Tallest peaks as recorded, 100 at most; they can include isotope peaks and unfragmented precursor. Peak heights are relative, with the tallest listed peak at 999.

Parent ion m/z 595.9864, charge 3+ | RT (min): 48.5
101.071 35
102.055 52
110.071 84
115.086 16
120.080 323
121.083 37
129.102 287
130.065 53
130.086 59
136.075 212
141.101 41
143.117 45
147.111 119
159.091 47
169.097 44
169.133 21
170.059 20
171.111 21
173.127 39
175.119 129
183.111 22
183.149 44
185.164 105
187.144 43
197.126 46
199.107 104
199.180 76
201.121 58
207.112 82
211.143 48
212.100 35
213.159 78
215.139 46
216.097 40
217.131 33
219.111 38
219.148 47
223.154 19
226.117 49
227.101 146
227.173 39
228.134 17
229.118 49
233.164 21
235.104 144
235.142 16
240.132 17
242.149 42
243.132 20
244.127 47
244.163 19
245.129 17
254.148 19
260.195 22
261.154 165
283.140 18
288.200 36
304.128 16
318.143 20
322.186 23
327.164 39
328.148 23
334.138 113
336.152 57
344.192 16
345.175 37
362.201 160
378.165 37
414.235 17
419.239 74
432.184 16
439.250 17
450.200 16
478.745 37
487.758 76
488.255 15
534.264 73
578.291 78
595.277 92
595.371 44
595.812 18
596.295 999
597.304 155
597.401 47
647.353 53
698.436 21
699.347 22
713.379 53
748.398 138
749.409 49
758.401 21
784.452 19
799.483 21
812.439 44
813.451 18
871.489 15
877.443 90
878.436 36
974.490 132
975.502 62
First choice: GDKLIEGVPETLDMLR, almost certain, 99%
Formula: C77H132N20O26S | Mass error: +1.8 ppm | Bond coverage: 10 of 15 | Neutral mass: 1784.937 Da | Stretches of unproven order: G1-L4, I5-G7
Ion assignments: 175.119 = y1, 288.200 = y2, 419.239 = y3, 534.264 = y4, 647.353 = y5, 748.398 = y6, 877.443 = y7, 974.490 = y8, 487.758 = y8^2+, 414.235 = b4, 713.379 = b7, 812.439 = b8, 478.745 = y8-18^2+, 283.140 = b3-18, 199.107 = b4-17^2+, 784.452 = a8, 254.148 = internal GVP, 328.148 = internal PET, 102.055 = E immonium

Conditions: Sample source (organism): Arabidopsis thaliana. Conditions of this sample: strain: Col-0; material: seedling nuclei; time: 15-day-old seedlings; medium: MS medium with 1% sucrose; extract: nuclear protein extract. Peptides were generated by digestion with trypsin. Instrument used: Q Exactive Plus.